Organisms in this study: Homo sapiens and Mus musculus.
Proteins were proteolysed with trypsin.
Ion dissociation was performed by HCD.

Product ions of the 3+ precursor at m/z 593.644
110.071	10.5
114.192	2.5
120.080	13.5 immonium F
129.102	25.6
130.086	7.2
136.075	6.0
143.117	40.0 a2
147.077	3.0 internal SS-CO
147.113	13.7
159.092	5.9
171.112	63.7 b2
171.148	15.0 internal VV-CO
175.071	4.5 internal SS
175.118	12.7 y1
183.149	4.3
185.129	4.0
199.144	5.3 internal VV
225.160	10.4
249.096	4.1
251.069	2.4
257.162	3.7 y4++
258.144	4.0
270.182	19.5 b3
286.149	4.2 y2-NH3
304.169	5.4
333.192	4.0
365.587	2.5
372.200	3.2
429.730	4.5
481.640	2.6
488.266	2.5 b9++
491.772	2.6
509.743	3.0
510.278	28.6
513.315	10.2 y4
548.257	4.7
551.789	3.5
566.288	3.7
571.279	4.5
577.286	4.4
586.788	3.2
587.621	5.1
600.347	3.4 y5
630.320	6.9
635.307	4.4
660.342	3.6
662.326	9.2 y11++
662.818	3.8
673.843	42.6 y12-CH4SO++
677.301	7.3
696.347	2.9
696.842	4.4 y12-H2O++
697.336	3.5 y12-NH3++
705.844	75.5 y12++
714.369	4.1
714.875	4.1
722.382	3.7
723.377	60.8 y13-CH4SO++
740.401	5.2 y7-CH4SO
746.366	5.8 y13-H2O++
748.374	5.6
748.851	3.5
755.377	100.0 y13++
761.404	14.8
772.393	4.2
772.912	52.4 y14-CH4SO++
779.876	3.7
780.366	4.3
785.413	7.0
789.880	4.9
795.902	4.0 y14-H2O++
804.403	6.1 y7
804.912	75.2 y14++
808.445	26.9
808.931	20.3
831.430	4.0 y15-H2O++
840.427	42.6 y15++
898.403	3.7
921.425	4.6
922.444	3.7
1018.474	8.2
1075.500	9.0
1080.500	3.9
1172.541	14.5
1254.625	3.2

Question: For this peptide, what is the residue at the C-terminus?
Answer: Arginine, symbol R.

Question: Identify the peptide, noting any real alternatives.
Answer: VAVVSSRFEGM(ox)SPLQR
Chance of being right: 99%

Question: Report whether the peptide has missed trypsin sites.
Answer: Yes, 1: after R7.

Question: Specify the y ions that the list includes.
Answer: y1, y4, y5, y7, y11, y12, y13, y14 and y15.

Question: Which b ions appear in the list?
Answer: b2, b3 and b9.